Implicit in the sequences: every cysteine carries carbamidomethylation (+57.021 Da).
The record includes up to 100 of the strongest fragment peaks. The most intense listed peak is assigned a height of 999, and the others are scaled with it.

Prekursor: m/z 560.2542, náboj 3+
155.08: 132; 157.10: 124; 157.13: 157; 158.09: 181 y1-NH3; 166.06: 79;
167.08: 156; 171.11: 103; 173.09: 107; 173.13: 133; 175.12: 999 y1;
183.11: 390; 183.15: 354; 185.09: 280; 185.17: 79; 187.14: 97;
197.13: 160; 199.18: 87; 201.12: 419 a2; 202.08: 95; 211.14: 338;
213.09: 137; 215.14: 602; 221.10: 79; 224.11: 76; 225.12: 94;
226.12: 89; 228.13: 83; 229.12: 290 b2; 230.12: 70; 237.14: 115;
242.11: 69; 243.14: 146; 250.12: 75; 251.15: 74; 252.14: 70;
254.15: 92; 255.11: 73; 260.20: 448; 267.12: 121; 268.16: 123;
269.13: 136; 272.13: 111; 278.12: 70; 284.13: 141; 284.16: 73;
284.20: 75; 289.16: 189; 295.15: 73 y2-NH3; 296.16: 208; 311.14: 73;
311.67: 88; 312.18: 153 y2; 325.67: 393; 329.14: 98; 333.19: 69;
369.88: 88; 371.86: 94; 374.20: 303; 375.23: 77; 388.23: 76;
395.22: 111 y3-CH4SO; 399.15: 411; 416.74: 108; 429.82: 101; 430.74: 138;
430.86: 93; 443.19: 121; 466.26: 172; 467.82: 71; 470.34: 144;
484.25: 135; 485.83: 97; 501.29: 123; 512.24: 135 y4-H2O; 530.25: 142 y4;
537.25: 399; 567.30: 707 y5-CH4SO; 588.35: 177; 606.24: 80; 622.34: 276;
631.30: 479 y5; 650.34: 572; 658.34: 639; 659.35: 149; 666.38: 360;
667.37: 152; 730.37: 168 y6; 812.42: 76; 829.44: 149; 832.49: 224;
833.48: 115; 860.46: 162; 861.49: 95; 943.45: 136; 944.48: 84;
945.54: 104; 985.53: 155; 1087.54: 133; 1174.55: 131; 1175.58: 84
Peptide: LDDPSGSNYVTAM[+15.9949]HR, good
Mass error: -0.5 ppm
Share of listed intensity explained: 22%
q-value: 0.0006
Protein: 17-beta-hydroxysteroid dehydrogenase type 1 (HSD17B1, P14061)
Species: Homo sapiens
Order taken from the database: L1-D2, D3-Y9, A12-M13

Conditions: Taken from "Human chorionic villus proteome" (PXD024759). Biological source: Homo sapiens. Sample conditions: material: chorionic villus. Protease used: trypsin. MS instrument: Q Exactive.